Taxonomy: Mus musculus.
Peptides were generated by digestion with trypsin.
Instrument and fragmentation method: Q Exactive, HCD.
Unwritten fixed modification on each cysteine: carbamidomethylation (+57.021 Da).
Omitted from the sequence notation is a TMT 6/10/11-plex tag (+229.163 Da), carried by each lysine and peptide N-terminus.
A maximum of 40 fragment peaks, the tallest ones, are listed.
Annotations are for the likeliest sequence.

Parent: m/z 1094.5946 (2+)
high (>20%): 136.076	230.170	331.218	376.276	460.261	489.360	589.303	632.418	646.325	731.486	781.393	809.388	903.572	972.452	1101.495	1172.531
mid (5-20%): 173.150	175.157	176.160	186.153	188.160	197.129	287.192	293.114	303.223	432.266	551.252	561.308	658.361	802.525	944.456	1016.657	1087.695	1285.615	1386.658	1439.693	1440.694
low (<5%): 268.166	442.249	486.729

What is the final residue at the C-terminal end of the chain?
Lysine (K).

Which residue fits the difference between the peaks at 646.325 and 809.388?
The two peaks differ by 163.063; this matches tyrosine (Y), residue mass 163.063.

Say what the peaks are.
{"376.28": "y1 +K", "489.36": "y2 +L", "632.42": "y3 +E(me)", "731.49": "y4 +V", "802.53": "y5 +A", "903.57": "y6 +T", "1016.66": "y7 +I", "1087.70": "y8 +A", "331.22": "b1 +T", "460.26": "b2 +E", "589.30": "b3 +E", "646.33": "b4 +G", "809.39": "b5 +Y", "972.45": "b6 +Y", "1101.50": "b7 +E", "1172.53": "b8 +A", "1285.62": "b9 +I", "1386.66": "b10 +T", "442.25": "b2-18", "1439.69": "b11-18", "303.22": "a1", "432.27": "a2", "561.31": "a3", "781.39": "a5", "944.46": "a6", "293.11": "internal YE", "136.08": "immonium Y", "230.17": "intact tag", "1440.69": "b11-18 iso1"}

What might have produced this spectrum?
TEEGYYEAITAVE(me)LK
Probability correct: 0.90

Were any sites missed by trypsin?
No site was missed.

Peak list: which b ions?
b1, b2, b3, b4, b5, b6, b7, b8, b9 and b10.

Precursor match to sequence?
Since the calculated m/z is 1094.5931, the error works out to +1.4 ppm.

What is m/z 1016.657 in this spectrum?
That's y7 at m/z 1016.657, in other words the last 7 residues (ITAVELK), charge 1+.